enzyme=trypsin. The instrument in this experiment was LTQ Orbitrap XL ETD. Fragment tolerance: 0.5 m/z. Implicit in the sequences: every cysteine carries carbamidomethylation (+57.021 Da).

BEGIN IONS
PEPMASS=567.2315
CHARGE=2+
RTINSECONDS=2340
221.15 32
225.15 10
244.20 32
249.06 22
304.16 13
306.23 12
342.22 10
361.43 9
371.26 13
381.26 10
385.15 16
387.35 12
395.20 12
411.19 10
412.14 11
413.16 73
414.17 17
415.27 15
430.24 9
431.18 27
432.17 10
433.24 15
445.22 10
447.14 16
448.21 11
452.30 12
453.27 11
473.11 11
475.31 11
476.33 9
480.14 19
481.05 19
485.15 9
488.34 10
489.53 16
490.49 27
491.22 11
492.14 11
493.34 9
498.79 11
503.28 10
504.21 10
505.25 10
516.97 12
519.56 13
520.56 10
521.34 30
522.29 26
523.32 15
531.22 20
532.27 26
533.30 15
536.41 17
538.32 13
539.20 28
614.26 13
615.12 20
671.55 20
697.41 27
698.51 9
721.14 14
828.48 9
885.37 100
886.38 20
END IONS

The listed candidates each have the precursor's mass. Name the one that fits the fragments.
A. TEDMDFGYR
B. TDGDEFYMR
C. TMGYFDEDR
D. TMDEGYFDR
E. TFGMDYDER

Answer: E

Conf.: 0.95
Fragment annotation: 221.15 -> a2, 249.06 -> b2, 304.16 -> y2, 306.23 -> b3, 516.97 -> y8 2+, 697.41 -> y5 or b6-H2O, 828.48 -> y6, 885.37 -> y7, 886.38 -> y7 isotope